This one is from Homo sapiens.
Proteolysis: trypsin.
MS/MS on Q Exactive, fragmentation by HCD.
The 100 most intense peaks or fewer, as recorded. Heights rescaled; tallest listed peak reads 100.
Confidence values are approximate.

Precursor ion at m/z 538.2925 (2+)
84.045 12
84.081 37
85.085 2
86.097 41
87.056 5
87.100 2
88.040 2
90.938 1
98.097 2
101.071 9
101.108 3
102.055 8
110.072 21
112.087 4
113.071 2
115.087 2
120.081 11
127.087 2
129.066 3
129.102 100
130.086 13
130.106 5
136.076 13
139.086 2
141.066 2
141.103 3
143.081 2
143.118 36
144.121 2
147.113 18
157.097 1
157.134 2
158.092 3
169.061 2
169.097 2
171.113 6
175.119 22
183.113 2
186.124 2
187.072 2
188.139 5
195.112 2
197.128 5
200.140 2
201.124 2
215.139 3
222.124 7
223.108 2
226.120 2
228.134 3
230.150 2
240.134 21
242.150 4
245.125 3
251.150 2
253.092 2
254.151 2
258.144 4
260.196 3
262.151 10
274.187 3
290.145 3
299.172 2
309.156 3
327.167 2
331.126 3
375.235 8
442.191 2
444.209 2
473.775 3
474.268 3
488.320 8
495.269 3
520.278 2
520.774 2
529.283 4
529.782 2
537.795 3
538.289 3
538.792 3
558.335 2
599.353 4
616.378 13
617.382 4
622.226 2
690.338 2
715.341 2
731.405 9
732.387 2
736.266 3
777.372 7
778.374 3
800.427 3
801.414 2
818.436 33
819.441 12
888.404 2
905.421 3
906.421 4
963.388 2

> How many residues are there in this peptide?
9 residues long.

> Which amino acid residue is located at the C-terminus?
Arginine, R.

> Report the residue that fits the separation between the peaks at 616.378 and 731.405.
They sit 115.027 apart, and that matches aspartate (D) (residue mass 115.027).

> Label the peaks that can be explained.
175.12 y1 +R, 262.15 y2 +S, 375.24 y3 +L, 488.32 y4 +L, 616.38 y5 +Q, 731.41 y6 +D, 818.44 y7 +S, 473.78 y8^2+ +K, 258.14 b2 +EK, 158.09 y1-17, 245.13 y2-17, 599.35 y5-17, 800.43 y7-18, 801.41 y7-17, 240.13 b2-18, 327.17 b3-18, 442.19 b4-18, 102.06 a1, 230.15 a2, 529.28 p-18^2+, 538.29 p^2+, 331.13 int SDQ, 444.21 int SDQL, 84.05 immonium E-18, 84.08 immonium K-17, 86.10 immonium L/I, 88.04 immonium D, 101.07 immonium Q, 101.11 immonium K, 112.09 immonium R-17, 85.09 immonium K-17 isotope, 87.10 immonium L/I isotope, 529.78 p-18^2+ isotope, 538.79 p^2+ isotope, 617.38 y5 isotope, 819.44 y7 isotope

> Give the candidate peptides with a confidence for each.
EKSDQLLSR
Reliability: 99%

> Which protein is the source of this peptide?
Laminin subunit gamma-2 (LAMC2, Q13753), residues 918 to 926.

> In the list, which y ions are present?
y1, y2, y3, y4, y5, y6, y7 and y8.